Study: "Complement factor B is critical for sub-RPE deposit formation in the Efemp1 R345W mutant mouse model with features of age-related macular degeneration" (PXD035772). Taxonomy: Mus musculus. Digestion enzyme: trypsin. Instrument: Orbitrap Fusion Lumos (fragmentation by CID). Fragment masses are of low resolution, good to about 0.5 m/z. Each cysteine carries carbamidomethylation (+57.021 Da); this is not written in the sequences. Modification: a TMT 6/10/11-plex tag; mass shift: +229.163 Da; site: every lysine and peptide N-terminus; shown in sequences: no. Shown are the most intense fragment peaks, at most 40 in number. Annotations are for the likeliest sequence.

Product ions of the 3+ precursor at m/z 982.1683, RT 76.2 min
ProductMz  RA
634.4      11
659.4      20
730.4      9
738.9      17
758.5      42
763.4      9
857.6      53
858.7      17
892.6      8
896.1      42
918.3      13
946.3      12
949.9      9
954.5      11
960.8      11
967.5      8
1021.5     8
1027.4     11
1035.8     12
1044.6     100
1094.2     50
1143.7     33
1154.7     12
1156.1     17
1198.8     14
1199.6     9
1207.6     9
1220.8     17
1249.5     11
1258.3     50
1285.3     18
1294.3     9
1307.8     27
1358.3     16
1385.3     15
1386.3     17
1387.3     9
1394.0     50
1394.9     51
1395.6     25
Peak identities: 634.4 y3 | 763.4 y4 | 892.6 y5 | 1021.5 y6 | 738.9 y10(2+) | 896.1 y13(2+) | 960.8 y14(2+) | 1044.6 y16(2+) | 1094.2 y17(2+) | 1143.7 y18(2+) | 1207.6 y19(2+) | 1258.3 y20(2+) | 1307.8 y21(2+) | 659.4 b4 | 758.5 b5 | 857.6 b6 | 954.5 b7 | 1154.7 b9 | 1027.4 b17(2+) | 1156.1 b19(2+) | 1220.8 b20(2+) | 1285.3 b21(2+) | 1198.8 y19-H2O(2+) | 858.7 b6 M+1
Best hit: TVTQVVPAEGQENGQREEEEEK
Confidence: secure, 99%
Modifications: only the fixed ones | Formula: C117[13C]8H204N32[15N]2O47 | Monoisotopic mass: 2943.4827 Da | Intensity explained: 69% | Bond coverage: 16 of 21 | From protein: Apoptotic chromatin condensation inducer in the nucleus (Acin1, Q9JIX8) | Location: 920-941 | Precursor neutral mass: 2943.483 Da | Residues the ladder does not order: G10-E12, N13-R16